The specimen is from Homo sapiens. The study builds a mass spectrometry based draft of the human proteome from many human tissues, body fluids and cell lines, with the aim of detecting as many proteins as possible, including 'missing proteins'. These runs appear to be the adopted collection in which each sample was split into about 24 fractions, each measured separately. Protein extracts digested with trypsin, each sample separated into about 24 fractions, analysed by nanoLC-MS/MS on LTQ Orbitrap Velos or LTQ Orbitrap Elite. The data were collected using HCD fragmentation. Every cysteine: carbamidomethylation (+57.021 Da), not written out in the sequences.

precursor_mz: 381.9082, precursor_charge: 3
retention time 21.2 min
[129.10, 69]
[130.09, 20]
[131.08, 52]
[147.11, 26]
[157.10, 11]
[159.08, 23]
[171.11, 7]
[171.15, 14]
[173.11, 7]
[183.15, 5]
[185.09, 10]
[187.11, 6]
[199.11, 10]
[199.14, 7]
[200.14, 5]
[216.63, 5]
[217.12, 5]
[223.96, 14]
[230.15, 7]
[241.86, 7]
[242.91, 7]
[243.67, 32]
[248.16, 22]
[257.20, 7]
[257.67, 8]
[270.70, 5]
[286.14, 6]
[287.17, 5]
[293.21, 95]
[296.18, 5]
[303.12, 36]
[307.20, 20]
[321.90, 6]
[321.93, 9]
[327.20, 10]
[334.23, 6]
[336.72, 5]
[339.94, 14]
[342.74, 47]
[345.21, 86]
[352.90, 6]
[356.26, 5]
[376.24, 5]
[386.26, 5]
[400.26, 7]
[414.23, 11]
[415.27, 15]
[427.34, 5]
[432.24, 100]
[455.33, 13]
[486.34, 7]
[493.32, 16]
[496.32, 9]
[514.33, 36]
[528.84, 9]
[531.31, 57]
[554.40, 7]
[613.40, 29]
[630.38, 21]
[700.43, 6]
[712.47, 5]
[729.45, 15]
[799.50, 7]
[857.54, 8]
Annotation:
m/z 147.11: y(1)+ +K
m/z 248.16: y(2)+ +T
m/z 345.21: y(3)+ +P
m/z 173.11: y(3)++
m/z 432.24: y(4)+ +S
m/z 216.63: y(4)++
m/z 531.31: y(5)+ +V
m/z 630.38: y(6)+ +V
m/z 729.45: y(7)+ +V
m/z 857.54: y(8)+ +K
m/z 493.32: y(9)++ +K
m/z 528.84: y(10)++ +A
m/z 352.90: y(10)+++
m/z 159.08: b(2)+ +SA
m/z 287.17: b(3)+ +K
m/z 415.27: b(4)+ +K
m/z 514.33: b(5)+ +V
m/z 257.67: b(5)++
m/z 613.40: b(6)+ +V
m/z 307.20: b(6)++
m/z 712.47: b(7)+ +V
m/z 799.50: b(8)+ +S
m/z 400.26: b(8)++
m/z 129.10: y(1)-H2O+
m/z 130.09: y(1)-NH3+
m/z 230.15: y(2)-H2O+
m/z 327.20: y(3)-H2O+
m/z 414.23: y(4)-H2O+
m/z 496.32: b(5)-H2O+
m/z 131.08: a(2)+
m/z 486.34: a(5)+
m/z 157.10: internal SP-CO
m/z 171.11: internal PT-CO
m/z 171.15: internal VV-CO
m/z 185.09: internal SP
m/z 187.11: internal VS
m/z 199.11: internal PT
m/z 199.14: internal VV
m/z 200.14: internal AK
m/z 257.20: internal KK
m/z 286.14: internal SPT
m/z 356.26: internal KKV
m/z 455.33: internal KKVV
Top candidate: SAKKVVVSPTK
Est. probability: 99%
Error: +0.4 ppm
Matched intensity: 71%
Bond coverage: 10 of 10
Organism: Homo sapiens
Precursor neutral mass: 1142.703 Da
Residues the ladder does not order: none